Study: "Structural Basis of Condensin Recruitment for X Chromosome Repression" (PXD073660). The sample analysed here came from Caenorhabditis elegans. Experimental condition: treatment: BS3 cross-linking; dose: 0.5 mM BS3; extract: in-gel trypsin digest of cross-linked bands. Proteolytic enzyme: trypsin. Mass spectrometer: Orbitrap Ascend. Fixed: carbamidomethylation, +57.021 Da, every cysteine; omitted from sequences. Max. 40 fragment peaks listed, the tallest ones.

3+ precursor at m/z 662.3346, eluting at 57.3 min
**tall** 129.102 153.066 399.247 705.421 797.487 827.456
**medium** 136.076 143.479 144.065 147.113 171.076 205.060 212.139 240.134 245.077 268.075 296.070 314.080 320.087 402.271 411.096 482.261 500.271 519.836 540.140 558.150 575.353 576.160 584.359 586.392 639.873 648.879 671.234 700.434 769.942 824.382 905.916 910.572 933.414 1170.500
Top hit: [+42.0106]-ECDELEEKLPNAIAALK (more likely than not, 80%)
Matched peaks:
  129.102 y1-H2O
  144.065 a1
  147.113 y1
  245.077 int DE
  314.080 b2-H2O
  399.247 y8++
  402.271 y4
  500.271 int LEEK
  519.836 y10++
  558.150 b4-H2O
  575.353 y11-H2O++
  576.160 b4
  584.359 y11++
  586.392 y6
  639.873 y12-H2O++
  648.879 y12++
  671.234 b5-H2O
  700.434 y7
  705.421 y13++
  769.942 y14++
  797.487 y8
  827.456 y15++
  910.572 y9
  1170.500 b9-H2O